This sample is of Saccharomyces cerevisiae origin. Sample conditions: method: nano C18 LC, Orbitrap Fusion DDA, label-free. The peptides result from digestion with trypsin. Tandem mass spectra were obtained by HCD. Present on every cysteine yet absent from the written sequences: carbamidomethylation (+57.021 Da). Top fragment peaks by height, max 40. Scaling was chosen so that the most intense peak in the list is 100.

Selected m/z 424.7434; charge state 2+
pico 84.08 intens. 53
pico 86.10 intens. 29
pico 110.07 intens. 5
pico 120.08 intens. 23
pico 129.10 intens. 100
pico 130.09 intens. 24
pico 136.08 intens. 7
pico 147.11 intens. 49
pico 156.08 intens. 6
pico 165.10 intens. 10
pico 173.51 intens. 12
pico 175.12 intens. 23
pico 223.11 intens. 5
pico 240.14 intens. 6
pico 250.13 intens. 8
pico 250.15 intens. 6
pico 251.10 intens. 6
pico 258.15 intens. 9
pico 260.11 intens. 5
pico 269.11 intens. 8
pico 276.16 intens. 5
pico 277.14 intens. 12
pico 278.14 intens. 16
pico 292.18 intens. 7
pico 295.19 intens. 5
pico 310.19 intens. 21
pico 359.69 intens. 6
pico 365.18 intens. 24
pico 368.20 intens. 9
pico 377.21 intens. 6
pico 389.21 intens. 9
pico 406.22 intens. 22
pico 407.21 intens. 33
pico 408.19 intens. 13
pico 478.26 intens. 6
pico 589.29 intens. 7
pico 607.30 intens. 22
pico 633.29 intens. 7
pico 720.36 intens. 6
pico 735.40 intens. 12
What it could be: {"LKETTEK": 0.99}
Mods: none; Molecular formula: C36H65N9O14; Mass error: +8.4 ppm; Cleavages seen: 6 of 6; Organism: Saccharomyces cerevisiae; Stretches of unproven order: none
Assigned peaks:
| m/z | ion |
|---|---|
| 147.11 | y1+ |
| 276.16 | y2+ |
| 377.21 | y3+ |
| 478.26 | y4+ |
| 607.30 | y5+ |
| 735.40 | y6+ |
| 368.20 | y6++ |
| 129.10 | y1-H2O+ |
| 130.09 | y1-NH3+ |
| 258.15 | y2-H2O+ |
| 589.29 | y5-H2O+ |
| 359.69 | y6-NH3++ |
| 84.08 | imm. K-NH3 |
| 86.10 | imm. L/I |